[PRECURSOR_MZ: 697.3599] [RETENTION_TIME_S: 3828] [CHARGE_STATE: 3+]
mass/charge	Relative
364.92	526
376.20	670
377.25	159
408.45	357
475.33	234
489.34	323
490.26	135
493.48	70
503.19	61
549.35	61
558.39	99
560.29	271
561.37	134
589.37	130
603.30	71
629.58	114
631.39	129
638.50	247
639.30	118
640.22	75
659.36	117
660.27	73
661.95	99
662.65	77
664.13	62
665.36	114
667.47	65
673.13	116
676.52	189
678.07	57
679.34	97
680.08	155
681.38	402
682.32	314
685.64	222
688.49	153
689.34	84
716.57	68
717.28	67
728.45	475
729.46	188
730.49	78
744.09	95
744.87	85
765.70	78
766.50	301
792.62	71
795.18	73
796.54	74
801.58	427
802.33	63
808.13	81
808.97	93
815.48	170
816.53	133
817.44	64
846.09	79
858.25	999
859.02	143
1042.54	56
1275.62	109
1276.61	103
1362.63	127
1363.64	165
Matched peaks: 858.25 b16^2+, 376.20 y1, 364.92 y5^2+, 728.45 y5, 801.58 b15^2+, 408.45 y6^2+, 489.34 y2, 560.29 y3, 638.50 b11^2+, 729.46 y5 iso1, 815.48 y6, 377.25 y1 iso1, 490.26 y2 iso1, 561.37 y3 iso1, 631.39 y4, 1362.63 b12, 1275.62 b11, 1276.61 b11 iso1, 808.13 y13-H2O^2+, 765.70 b14^2+, 1042.54 y8
Putative IDs:
1) ELQSM(ox)ADQEQVSPAAIK(tmt), probability 99%
Mods: oxidation on M5 and a TMT 6/10/11-plex tag on K17; Precursor error: +0.7 ppm; Intensity explained: 53%; Species: Homo sapiens; Neutral mass: 2089.058 Da

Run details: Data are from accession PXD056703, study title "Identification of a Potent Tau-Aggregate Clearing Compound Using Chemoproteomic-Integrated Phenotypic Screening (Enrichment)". Organism(s): Homo sapiens. Live SH-SY5Y cells treated with probe (5 µM) ± competitor (25 µM) 30 min; lysis, CuAAC click to biotin-azide, MeOH/CHCl3 precipitation, reduction/alkylation, streptavidin enrichment, on-bead trypsin digestion, TMT labelling, fractionation; Orbitrap Fusion Lumos. Recorded for this sample: strain: SH-SY5Y; material: cell lysate; extract: streptavidin enrichment of probe-labelled proteins. Digestion was done with trypsin. Acquired on Orbitrap Fusion Lumos with CID. Expect fragment mass errors of up to 0.5 m/z.